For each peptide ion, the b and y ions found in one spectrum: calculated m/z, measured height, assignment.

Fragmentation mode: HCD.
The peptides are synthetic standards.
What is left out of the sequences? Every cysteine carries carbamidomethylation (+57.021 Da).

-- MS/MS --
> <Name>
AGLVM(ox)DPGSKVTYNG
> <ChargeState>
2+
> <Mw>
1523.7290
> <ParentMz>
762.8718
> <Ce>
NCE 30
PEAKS
190.082(0.300) = y2
242.150(1.000) = b3
341.218(0.310) = b4
353.146(0.130) = y3
488.254(0.150) = b5
586.803(0.040) = b12^2
603.281(0.220) = b6
642.300(0.060) = y12^2
668.334(0.030) = b13^2
681.357(0.050) = y6
727.353(0.040) = y14^2
768.389(0.060) = y7
825.410(0.090) = y8
844.387(0.040) = b9
922.463(0.940) = y9
1037.490(0.240) = y10
1071.550(0.110) = b11
1172.598(0.100) = b12
1184.525(0.280) = y11
1335.661(0.040) = b13

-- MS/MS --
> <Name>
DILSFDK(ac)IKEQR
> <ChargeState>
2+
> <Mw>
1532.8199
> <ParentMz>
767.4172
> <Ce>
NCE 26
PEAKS
175.119(0.070) = y1
229.118(0.450) = b2
303.178(0.280) = y2
342.202(0.180) = b3
422.256(0.050) = y6^2
429.234(0.110) = b4
432.220(0.230) = y3
479.769(0.050) = y7^2
553.304(0.160) = y8^2
560.315(0.250) = y4
596.820(0.640) = y9^2
653.362(1.000) = y10^2
673.399(0.150) = y5
691.330(0.040) = b6
709.904(0.230) = y11^2
843.505(0.190) = y6
861.435(0.080) = b7
958.532(0.310) = y7
974.519(0.060) = b8
1105.600(0.280) = y8
1192.632(0.640) = y9
1231.657(0.140) = b10
1305.716(0.170) = y10
1359.715(0.040) = b11

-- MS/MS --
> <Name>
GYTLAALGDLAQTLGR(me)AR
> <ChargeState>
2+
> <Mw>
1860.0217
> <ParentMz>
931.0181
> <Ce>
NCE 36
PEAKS
175.119(0.160) = y1
221.092(0.160) = b2
246.156(0.070) = y2
322.140(0.420) = b3
435.224(0.090) = b4
473.294(0.030) = y4
500.307(1.000) = y9^2
506.261(0.130) = b5
557.820(0.030) = y10^2
577.298(0.120) = b6
642.873(0.030) = y12^2
678.391(0.100) = y13^2
687.426(0.030) = y6
713.910(0.070) = y14^2
770.452(0.150) = y15^2
820.976(0.150) = y16^2
886.522(0.070) = y8
999.606(0.170) = y9
1114.633(0.030) = y10
1171.654(0.170) = y11
1284.738(0.080) = y12
1355.775(0.080) = y13
1426.812(0.030) = y14
1615.880(0.030) = b16

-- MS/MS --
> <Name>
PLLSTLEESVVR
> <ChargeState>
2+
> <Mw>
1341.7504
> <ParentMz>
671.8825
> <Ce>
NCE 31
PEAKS
175.119(0.130) = y1
211.144(1.000) = b2
274.187(0.030) = y2
324.228(0.250) = b3
373.256(0.020) = y3
411.260(0.060) = b4
416.232(0.020) = y7^2
460.288(0.090) = y4
512.308(0.050) = b5
589.330(0.150) = y5
625.392(0.020) = b6
718.373(0.250) = y6
831.457(0.270) = y7
932.505(0.330) = y8
970.509(0.010) = b9
1019.537(0.790) = y9
1132.621(0.820) = y10
1245.705(0.160) = y11

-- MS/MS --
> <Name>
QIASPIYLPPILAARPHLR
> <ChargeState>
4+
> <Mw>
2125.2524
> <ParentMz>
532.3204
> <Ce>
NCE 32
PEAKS
175.119(0.040) = y1
381.908(0.050) = y10^3
400.219(0.030) = b4
414.259(0.270) = y11^3
467.291(0.040) = y8^2
497.272(0.020) = b5
522.315(0.030) = y4
523.833(0.030) = y9^2
572.359(0.350) = y10^2
610.356(0.110) = b6
620.885(1.000) = y11^2
677.427(0.120) = y12^2
758.959(0.150) = y13^2
773.419(0.080) = b7

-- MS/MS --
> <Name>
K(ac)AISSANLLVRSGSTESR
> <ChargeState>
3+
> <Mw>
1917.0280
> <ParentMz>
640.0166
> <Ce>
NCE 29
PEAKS
175.119(0.020) = y1
242.150(0.400) = b2
262.151(0.100) = y2
355.234(0.180) = b3
440.218(0.010) = y8^2
442.266(0.020) = b4
546.294(0.020) = y10^2
602.836(0.010) = y11^2
659.857(0.030) = y12^2
695.376(0.100) = y13^2
723.327(0.020) = y7
738.892(0.230) = y14^2
782.408(0.940) = y15^2
838.950(1.000) = y16^2
874.469(0.330) = y17^2

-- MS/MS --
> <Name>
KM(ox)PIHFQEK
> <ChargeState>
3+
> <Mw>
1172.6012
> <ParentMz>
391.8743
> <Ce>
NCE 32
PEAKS
147.113(0.838) = y1
276.138(0.486) = b2
276.155(0.243) = y2
312.170(0.243) = b5^2
344.674(0.621) = y5^2
373.190(0.081) = b3
385.705(0.108) = b6^2
401.216(0.162) = y6^2
404.214(0.297) = y3
449.734(0.594) = b7^2
486.274(0.243) = b4
523.260(0.108) = y8^2
551.282(1.000) = y4
623.333(0.243) = b5
688.341(0.838) = y5
801.425(0.216) = y6
898.478(0.081) = y7

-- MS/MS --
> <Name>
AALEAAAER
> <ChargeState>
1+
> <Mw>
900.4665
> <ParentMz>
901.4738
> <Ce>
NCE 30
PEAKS
175.119(1.000) = y1
256.166(0.150) = b3
304.162(0.100) = y2
375.199(0.090) = y3
385.208(0.280) = b4
446.236(0.090) = y4
456.245(0.370) = b5
517.273(0.990) = y5
527.282(0.480) = b6
598.320(0.220) = b7
646.315(0.050) = y6
727.362(0.060) = b8
759.400(0.050) = y7

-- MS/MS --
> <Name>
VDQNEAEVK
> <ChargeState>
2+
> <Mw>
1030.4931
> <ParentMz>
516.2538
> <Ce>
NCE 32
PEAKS
147.113(0.320) = y1
215.103(0.420) = b2
246.181(0.390) = y2
343.161(0.080) = b3
375.224(0.160) = y3
409.206(0.100) = y7^2
446.261(0.310) = y4
457.204(0.030) = b4
466.720(0.060) = y8^2
575.304(0.230) = y5
586.247(0.020) = b5
689.346(0.600) = y6
786.326(0.040) = b7
817.405(0.500) = y7
932.432(1.000) = y8